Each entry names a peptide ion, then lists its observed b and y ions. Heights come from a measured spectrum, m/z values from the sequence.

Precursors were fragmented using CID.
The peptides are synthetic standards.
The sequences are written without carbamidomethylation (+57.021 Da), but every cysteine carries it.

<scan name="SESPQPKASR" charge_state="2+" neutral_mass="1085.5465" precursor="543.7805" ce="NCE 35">
<mz>175.119 217.082 262.151 304.114 333.188 392.227 401.167 413.209 435.743 456.725 500.265 529.225 558.336 686.394 754.373 783.447 870.479 912.442</mz>
<relInt>4 9 7 2 8 34 2 8 100 6 10 24 50 15 2 11 4 12</relInt>
<ion>"y1" "b2" "y2" "b3" "y3" "y7^2" "b4" "b8^2" "y8^2" "b9^2" "y9^2" "b5" "y5" "y6" "b7" "y7" "y8" "b9"</ion>
</scan>

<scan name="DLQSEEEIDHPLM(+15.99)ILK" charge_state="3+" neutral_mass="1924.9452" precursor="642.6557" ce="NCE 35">
<mz>229.118 260.197 317.204 357.177 373.281 434.260 444.209 491.773 520.316 548.315 573.251 598.757 612.836 633.400 647.283 677.358 702.294 730.453 741.879 777.343 785.395 833.885 849.424 867.512 890.427 905.966 944.421 982.539 1059.448 1095.623 1196.507 1224.666 1353.708 1406.643 1482.751</mz>
<relInt>5 1 1 4 1 2 2 2 1 4 1 3 5 2 1 13 1 1 12 1 100 1 69 1 1 1 1 1 1 1 1 1 1 1 1</relInt>
<ion>"b2" "y2" "y5^2" "b3" "y3" "y7^2" "b4" "y8^2" "y4" "y9^2" "b5" "b10^2" "y10^2" "y5" "b11^2" "y11^2" "b6" "y6" "y12^2" "b13^2" "y13^2" "b14^2" "y14^2" "y7" "b15^2" "y15^2" "b8" "y8" "b9" "y9" "b10" "y10" "y11" "b12" "y12"</ion>
</scan>

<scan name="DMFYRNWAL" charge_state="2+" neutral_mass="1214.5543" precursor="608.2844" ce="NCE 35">
<mz>203.139 247.075 330.185 357.157 389.218 394.143 414.179 485.251 503.261 507.219 542.737 550.771 557.206 659.362 713.308 822.426 827.350 969.494 1013.430 1084.467 1100.535</mz>
<relInt>4 4 1 1 1 4 1 12 2 6 100 2 2 5 5 9 2 9 13 10 1</relInt>
<ion>"y2" "b2" "y5^2" "b5^2" "y3" "b3" "b6^2" "y7^2" "y4" "b7^2" "b8^2" "y8^2" "b4" "y5" "b5" "y6" "b6" "y7" "b7" "b8" "y8"</ion>
</scan>

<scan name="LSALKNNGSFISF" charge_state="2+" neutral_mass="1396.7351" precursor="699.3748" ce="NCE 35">
<mz>201.123 253.118 272.160 314.195 366.202 371.216 385.245 399.727 443.243 513.271 513.340 516.777 563.798 573.319 599.317 600.303 616.835 627.382 657.324 741.425 771.367 798.447 885.410 885.479 1013.505 1032.547 1126.589 1145.631 1197.626 1232.663 1284.658</mz>
<relInt>2 48 7 2 23 2 17 2 4 18 18 26 5 55 66 17 63 20 11 24 6 13 40 40 31 83 10 100 8 4 2</relInt>
<ion>"b2" "y2" "b3" "b6^2" "y3" "b7^2" "b4" "b8^2" "b9^2" "y4" "b5" "b10^2" "y10^2" "b11^2" "y11^2" "y5" "b12^2" "b6" "y6" "b7" "y7" "b8" "y8" "b9" "y9" "b10" "y10" "b11" "y11" "b12" "y12"</ion>
</scan>

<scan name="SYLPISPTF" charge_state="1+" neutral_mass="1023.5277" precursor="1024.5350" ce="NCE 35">
<mz>364.187 451.219 461.239 564.303 574.324 661.356 758.408 774.440 859.456 937.503</mz>
<relInt>9 12 1 1 2 100 1 19 6 1</relInt>
<ion>"y3" "y4" "b4" "y5" "b5" "y6" "b7" "y7" "b8" "y8"</ion>
</scan>

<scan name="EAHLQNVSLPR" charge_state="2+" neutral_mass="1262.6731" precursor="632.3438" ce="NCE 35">
<mz>201.087 272.172 286.182 290.148 338.146 343.203 347.169 385.256 407.233 440.220 451.230 463.775 472.288 532.304 545.288 567.823 571.356 579.289 685.399 693.331 792.400 813.458 879.432 926.542 992.516 1063.601 1089.569 1134.638</mz>
<relInt>1 23 1 1 13 1 1 10 1 1 8 1 24 100 1 18 9 9 27 3 12 48 5 30 12 1 1 1</relInt>
<ion>"b2" "y2" "y5^2" "b5^2" "b3" "y6^2" "b6^2" "y3" "y7^2" "b8^2" "b4" "y8^2" "y4" "y9^2" "b10^2" "y10^2" "y5" "b5" "y6" "b6" "b7" "y7" "b8" "y8" "b9" "y9" "b10" "y10"</ion>
</scan>

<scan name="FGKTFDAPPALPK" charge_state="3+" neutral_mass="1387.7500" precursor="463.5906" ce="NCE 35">
<mz>147.113 167.100 179.128 205.097 214.647 217.624 244.166 263.173 291.158 311.700 333.192 347.218 348.671 357.250 384.190 404.732 428.287 432.716 478.266 481.243 516.761 525.340 528.790 573.303 581.308 592.837 621.348 621.830 622.392 693.429 696.335 767.372 808.456 864.425 961.478 1032.515 1056.572 1145.599</mz>
<relInt>1 1 1 1 1 1 4 2 1 100 2 9 14 1 45 1 3 16 1 1 1 71 1 3 4 2 13 13 57 5 8 40 1 1 1 1 1 1</relInt>
<ion>"y1" "b3^2" "y3^2" "b2" "y4^2" "b4^2" "y2" "y5^2" "b5^2" "y6^2" "b3" "y7^2" "b6^2" "y3" "b7^2" "y8^2" "y4" "b8^2" "y9^2" "b9^2" "b10^2" "y5" "y10^2" "b11^2" "b5" "y11^2" "y12^2" "b12^2" "y6" "y7" "b6" "b7" "y8" "b8" "b9" "b10" "y10" "b11"</ion>
</scan>

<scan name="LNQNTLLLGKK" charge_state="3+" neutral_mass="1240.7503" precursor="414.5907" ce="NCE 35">
<mz>138.108 147.113 223.160 228.134 275.208 279.702 332.229 336.244 356.193 386.768 443.790 445.313 470.236 507.819 548.330 558.397 564.840 571.283 671.481 684.367 772.529 797.452 886.572 910.536 967.557</mz>
<relInt>1 2 5 16 1 11 22 2 2 4 18 32 1 75 3 35 100 17 2 12 1 6 1 1 1</relInt>
<ion>"y2^2" "y1" "y4^2" "b2" "y2" "y5^2" "y3" "y6^2" "b3" "y7^2" "y8^2" "y4" "b4" "y9^2" "b10^2" "y5" "y10^2" "b5" "y6" "b6" "y7" "b7" "y8" "b8" "b9"</ion>
</scan>

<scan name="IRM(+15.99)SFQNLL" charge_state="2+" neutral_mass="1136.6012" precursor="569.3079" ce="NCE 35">
<mz>245.186 270.192 326.168 359.229 390.197 417.228 447.219 487.287 503.761 504.260 512.766 634.356 651.328 721.388 779.387 868.423 893.430 1006.514 1024.524</mz>
<relInt>4 4 1 3 1 2 27 4 100 31 11 1 5 1 10 6 11 2 1</relInt>
<ion>"y2" "b2" "b5^2" "y3" "b6^2" "b3" "b7^2" "y4" "b8^2" "b4" "y8^2" "y5" "b5" "y6" "b6" "y7" "b7" "b8" "y8"</ion>
</scan>

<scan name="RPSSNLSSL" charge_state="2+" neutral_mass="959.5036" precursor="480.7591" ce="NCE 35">
<mz>219.134 254.161 271.638 306.166 328.180 341.193 371.696 415.212 419.250 428.225 533.293 542.268 620.325 655.352 707.357 742.384 804.410 829.416</mz>
<relInt>58 9 1 23 12 3 15 54 5 3 1 10 1 80 4 100 1 51</relInt>
<ion>"y2" "b2" "b5^2" "y3" "b6^2" "b3" "b7^2" "b8^2" "y4" "b4" "y5" "b5" "y6" "b6" "y7" "b7" "y8" "b8"</ion>
</scan>

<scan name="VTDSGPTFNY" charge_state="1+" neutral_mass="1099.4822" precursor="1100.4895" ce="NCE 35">
<mz>316.150 403.182 443.193 460.204 544.240 557.257 641.293 658.304 698.314 785.346 805.373 900.373 919.416 1001.421</mz>
<relInt>1 4 2 5 6 2 60 10 40 30 100 27 91 4</relInt>
<ion>"b3" "b4" "y3" "b5" "y4" "b6" "y5" "b7" "y6" "y7" "b8" "y8" "b9" "y9"</ion>
</scan>

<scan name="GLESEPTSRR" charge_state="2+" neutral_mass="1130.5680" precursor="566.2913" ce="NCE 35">
<mz>171.113 175.119 300.155 308.680 331.220 373.201 387.187 416.717 418.252 481.239 516.230 519.300 537.781 613.283 616.353 714.330 745.395 801.362 832.427 957.464 961.470</mz>
<relInt>11 14 20 66 2 7 5 100 5 15 7 4 9 1 45 1 2 1 6 35 2</relInt>
<ion>"b2" "y1" "b3" "y5^2" "y2" "y6^2" "b4" "y7^2" "y3" "y8^2" "b5" "y4" "y9^2" "b6" "y5" "b7" "y6" "b8" "y7" "b9" "y8"</ion>
</scan>

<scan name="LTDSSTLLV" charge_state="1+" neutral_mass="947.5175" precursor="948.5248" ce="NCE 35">
<mz>330.166 344.254 417.198 445.302 504.230 532.334 605.278 619.366 718.362 734.393 831.446 835.441</mz>
<relInt>1 1 3 1 3 1 11 1 64 1 100 1</relInt>
<ion>"b3" "y3" "b4" "y4" "b5" "y5" "b6" "y6" "b7" "y7" "b8" "y8"</ion>
</scan>